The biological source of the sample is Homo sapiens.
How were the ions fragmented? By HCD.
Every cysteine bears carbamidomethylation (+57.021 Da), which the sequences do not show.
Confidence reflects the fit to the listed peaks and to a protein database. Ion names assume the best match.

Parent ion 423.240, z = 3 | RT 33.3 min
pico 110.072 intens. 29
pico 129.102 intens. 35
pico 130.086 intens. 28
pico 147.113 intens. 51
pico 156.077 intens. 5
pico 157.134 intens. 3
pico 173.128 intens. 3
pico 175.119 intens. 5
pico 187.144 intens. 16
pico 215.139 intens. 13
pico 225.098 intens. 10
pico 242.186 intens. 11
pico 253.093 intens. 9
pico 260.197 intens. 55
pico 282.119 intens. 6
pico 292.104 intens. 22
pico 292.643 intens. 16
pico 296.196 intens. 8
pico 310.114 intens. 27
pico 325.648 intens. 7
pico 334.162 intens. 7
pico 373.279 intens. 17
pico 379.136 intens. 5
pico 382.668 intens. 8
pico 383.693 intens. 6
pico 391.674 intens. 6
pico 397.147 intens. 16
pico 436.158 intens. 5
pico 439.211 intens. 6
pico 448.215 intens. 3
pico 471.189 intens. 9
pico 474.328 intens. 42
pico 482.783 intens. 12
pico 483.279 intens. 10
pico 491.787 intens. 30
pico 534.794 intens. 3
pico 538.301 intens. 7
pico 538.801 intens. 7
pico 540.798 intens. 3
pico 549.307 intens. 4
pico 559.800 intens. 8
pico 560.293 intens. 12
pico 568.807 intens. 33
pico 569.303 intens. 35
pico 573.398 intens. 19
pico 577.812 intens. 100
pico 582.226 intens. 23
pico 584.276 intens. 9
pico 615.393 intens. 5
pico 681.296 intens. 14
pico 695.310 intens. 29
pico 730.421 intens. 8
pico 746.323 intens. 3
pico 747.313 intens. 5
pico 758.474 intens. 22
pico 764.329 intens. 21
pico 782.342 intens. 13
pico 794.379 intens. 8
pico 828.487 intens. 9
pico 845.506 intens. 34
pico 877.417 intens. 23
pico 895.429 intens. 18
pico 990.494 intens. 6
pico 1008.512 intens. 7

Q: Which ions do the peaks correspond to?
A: 147.113 -> y1 +K | 260.197 -> y2 +L | 373.279 -> y3 +I | 187.144 -> y3 2+ | 474.328 -> y4 +T | 573.398 -> y5 +V | 758.474 -> y7 +GQ | 845.506 -> y8 +S | 491.787 -> y9 2+ +H | 577.812 -> y11 2+ +GD | 695.310 -> b7 | 794.379 -> b8 +V | 895.429 -> b9 +T | 448.215 -> b9 2+ | 1008.512 -> b10 +I | 129.102 -> y1-H2O | 130.086 -> y1-NH3 | 242.186 -> y2-H2O | 828.487 -> y8-NH3 | 482.783 -> y9-H2O 2+ | 483.279 -> y9-NH3 2+ | 568.807 -> y11-H2O 2+ | 569.303 -> y11-NH3 2+ | 877.417 -> b9-H2O | 439.211 -> b9-H2O 2+ | 990.494 -> b10-H2O | 215.139 -> internal TI | 225.098 -> internal HS | 253.093 -> internal DH | 282.119 -> internal HSG | 310.114 -> internal GDH | 397.147 -> internal GDHS | 110.072 -> H immonium

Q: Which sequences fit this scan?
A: IGDHSGQVTILK
Match probability: 0.99

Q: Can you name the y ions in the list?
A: y1, y2, y3, y4, y5, y7, y8, y9 and y11.